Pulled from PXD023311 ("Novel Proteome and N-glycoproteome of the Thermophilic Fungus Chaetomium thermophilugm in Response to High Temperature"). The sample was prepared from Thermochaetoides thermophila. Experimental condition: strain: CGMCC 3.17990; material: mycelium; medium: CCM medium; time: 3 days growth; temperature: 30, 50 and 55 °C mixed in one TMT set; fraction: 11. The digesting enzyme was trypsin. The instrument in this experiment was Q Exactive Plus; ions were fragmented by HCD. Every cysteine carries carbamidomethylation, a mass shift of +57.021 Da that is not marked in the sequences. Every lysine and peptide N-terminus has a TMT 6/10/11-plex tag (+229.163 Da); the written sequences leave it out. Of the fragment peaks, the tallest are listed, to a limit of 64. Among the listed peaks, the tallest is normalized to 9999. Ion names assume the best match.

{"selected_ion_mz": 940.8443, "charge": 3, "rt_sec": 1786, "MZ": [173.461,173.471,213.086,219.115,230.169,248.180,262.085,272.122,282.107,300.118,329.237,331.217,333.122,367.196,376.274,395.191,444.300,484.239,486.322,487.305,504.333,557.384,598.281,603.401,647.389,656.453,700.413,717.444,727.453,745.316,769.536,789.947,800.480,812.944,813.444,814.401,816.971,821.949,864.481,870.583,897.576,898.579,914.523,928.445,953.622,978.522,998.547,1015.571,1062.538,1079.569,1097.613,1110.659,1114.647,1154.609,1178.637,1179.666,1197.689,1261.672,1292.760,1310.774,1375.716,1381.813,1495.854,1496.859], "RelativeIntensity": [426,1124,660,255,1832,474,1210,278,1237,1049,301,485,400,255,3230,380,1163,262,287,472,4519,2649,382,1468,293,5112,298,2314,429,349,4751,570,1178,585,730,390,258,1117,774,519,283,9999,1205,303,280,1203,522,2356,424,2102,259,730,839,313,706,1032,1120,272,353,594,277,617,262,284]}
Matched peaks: y1 at 376.274, y2 at 504.333, y3 at 603.401, y4 at 717.444, y5 at 864.481, y6 at 978.522, y7 at 1079.569, y8 at 1178.637, b1 at 331.217, b2 at 444.300, b3 at 557.384, b4 at 656.453, b5 at 769.536, b6 at 898.579, b8 at 1110.659, b9 at 1197.689, b10 at 1310.774, b11 at 1381.813, b12 at 1495.854, y2-H2O at 486.322, y2-NH3 at 487.305, y4-NH3 at 700.413, y5-CH4SO at 800.480, y6-CH4SO at 914.523, y7-CH4SO at 1015.571, y7-NH3 at 1062.538, y9-CH4SO at 1261.672, y10-CH4SO at 1375.716, b10-H2O at 1292.760, a6 at 870.583, int(PD) at 213.086, int(NM(+15.99)) at 262.085, int(PDS-H2O) at 282.107, int(PDS) at 300.118, int(ANM(+15.99)) at 333.122, int(PDSLA) at 484.239, int(PDSLAN) at 598.281, cleaved tag at 230.169, b12 13C at 1496.859
Assignment: TILVIEPDSLANM(+15.99)VTNM(+15.99)NVQK
Probability correct: 99%
Other candidates: none close
Mods: oxidation on M13 and oxidation on M17
Chemical formula: C116[13C]8H212N28[15N]2O39S2
Monoisotopic mass: 2819.5178 Da
Intensity explained: 83%
Source protein: Glucanase (CTHT_0050750, G0SD43)
Residues the ladder does not order: P7-D8